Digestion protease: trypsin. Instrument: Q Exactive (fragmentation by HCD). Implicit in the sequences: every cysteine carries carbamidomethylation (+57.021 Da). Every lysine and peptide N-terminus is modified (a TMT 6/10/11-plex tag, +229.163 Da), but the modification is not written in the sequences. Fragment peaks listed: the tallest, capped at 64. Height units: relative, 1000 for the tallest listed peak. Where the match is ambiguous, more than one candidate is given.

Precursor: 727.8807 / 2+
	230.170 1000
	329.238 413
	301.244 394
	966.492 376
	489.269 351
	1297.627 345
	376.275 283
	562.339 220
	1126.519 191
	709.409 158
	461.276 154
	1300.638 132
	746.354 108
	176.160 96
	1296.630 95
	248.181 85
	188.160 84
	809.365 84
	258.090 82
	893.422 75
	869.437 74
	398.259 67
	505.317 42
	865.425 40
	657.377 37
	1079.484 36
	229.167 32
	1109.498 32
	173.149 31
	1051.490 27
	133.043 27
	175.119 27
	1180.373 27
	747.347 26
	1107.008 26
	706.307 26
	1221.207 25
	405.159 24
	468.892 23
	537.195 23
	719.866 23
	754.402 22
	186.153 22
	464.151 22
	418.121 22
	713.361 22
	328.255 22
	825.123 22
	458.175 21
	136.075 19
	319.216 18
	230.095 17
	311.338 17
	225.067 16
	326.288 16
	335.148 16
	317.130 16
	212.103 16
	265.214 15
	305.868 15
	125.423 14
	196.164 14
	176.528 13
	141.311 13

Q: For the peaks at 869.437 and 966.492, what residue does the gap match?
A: The observed gap, 97.055, agrees with the residue mass of proline (P), 97.053.

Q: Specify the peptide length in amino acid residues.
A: Residue count: 8.

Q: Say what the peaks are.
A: 376.275 = y1 +K | 505.317 = y2 +E | 562.339 = y3 +G | 709.409 = y4 +F | 869.437 = y5 +C | 966.492 = y6 +P | 1126.519 = y7 +C | 329.238 = b1 +V | 489.269 = b2 +C | 746.354 = b4 +PC | 893.422 = b5 +F | 1079.484 = b7 +GE | 1109.498 = y7-NH3 | 301.244 = a1 | 461.276 = a2 | 865.425 = a5 | 1051.490 = a7 | 230.095 = internal-CP-CO | 258.090 = internal-CP | 405.159 = internal-PCF | 418.121 = internal-CPC | 133.043 = immonium C(cam) | 230.170 = whole tag

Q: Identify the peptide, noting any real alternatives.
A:
1. VCPCFGEK, very strong, 99%

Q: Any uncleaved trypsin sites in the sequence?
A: Missed cleavages: none.

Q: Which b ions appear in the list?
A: b1, b2, b4, b5 and b7.

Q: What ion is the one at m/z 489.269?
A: The ion observed at m/z 489.269 is b2. It represents the first 2 residues (VC), charge 1+.